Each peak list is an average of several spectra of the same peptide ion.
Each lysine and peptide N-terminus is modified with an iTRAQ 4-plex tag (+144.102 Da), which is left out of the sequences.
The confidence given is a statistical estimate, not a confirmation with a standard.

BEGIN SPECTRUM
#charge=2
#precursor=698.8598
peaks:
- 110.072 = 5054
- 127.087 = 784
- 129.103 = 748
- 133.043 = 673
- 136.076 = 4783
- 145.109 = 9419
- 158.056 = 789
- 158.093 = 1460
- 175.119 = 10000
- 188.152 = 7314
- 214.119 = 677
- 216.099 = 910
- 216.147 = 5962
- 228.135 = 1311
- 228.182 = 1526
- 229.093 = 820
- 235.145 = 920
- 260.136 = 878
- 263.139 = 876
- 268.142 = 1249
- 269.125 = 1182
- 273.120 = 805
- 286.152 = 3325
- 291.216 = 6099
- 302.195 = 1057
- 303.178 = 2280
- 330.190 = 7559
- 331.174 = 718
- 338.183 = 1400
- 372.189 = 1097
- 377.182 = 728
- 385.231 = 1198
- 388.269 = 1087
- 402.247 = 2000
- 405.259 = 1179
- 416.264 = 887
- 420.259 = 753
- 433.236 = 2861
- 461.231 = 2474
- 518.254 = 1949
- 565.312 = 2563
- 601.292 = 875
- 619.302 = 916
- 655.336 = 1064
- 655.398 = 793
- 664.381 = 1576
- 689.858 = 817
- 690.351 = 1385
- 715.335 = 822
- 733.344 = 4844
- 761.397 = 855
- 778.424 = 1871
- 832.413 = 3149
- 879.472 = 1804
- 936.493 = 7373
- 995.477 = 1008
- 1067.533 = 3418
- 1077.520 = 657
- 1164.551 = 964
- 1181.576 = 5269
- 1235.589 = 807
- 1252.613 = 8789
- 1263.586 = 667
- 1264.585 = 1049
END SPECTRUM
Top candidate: ANMGTNVYVQR (confident)
Order taken from the database: none
Identified fragments: 175.119 (y1), 145.109 (whole tag), 330.190 (b2), 936.493 (y8), 188.152 (a1), 216.147 (b1), 1181.576 (y10), 733.344 (b6), 136.076 (immonium Y), 1067.533 (y9), 286.152 (y2-NH3), 832.413 (b7), 433.236 (a3), 565.312 (y4), 461.231 (b3), 303.178 (y2), 402.247 (y3), 518.254 (b4), 778.424 (y6), 879.472 (y7), 664.381 (y5), 158.093 (y1-NH3), 690.351 (parent-NH3++), 228.135 (internal VQ), 372.189 (internal GTNV), 302.195 (a2), 995.477 (b8), 1164.551 (y10-NH3), 235.145 (internal VY-CO), 619.302 (b5), 216.099 (internal TN), 263.139 (internal VY), 601.292 (b5-H2O), 761.397 (y6-NH3), 715.335 (b6-H2O), 689.858 (parent-H2O++), 273.120 (internal GTN), 377.182 (internal NVY), 214.119 (internal NV), 1077.520 (b9-NH3)

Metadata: The biological source of the sample is Plasmodium falciparum. Frag. method: HCD.